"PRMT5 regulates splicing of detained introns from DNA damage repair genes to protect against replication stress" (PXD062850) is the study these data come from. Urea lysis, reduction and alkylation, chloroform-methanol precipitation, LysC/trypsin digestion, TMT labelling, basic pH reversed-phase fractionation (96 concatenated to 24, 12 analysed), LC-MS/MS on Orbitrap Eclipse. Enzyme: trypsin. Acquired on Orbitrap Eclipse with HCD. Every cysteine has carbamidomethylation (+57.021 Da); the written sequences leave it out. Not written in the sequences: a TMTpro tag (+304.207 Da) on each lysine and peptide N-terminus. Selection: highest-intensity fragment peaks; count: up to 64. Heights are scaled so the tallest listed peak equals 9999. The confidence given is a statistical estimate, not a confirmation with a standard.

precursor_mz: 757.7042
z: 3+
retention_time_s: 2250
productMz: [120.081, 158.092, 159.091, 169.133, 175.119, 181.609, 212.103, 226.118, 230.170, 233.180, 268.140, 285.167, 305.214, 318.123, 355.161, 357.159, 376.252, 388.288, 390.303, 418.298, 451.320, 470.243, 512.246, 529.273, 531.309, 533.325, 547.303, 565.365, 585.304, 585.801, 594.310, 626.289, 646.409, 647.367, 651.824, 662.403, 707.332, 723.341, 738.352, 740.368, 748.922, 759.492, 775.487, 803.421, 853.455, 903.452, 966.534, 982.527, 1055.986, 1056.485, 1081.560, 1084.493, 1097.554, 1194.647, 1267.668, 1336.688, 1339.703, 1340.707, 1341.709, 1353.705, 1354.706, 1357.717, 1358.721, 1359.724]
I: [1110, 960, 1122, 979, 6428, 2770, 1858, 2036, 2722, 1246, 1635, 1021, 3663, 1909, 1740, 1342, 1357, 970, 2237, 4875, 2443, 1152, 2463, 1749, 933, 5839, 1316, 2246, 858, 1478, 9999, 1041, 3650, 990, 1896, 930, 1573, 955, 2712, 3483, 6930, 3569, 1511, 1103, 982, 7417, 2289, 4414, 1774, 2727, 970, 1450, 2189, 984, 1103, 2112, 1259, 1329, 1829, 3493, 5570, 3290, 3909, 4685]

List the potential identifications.
LFCEDDQRPVCLVCR
Match confidence: firm, 99%

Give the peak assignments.
y(1)+ 175.119
y(4)+ 547.303
y(5)+ 707.332
y(7)+ 903.452
y(9)++ 594.310
y(10)++ 651.824
b(1)+ 418.298
b(2)+ 565.365
b(6)+ 1084.493
y(1)-NH3+ 158.092
y(2)-NH3+ 318.123
y(9)-NH3++ 585.801
a(1)+ 390.303
PVC internal 357.159
PVCL internal 470.243
Imm-F 120.081
cleaved tag 305.214

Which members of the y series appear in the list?
y1, y4, y5, y7, y9 and y10.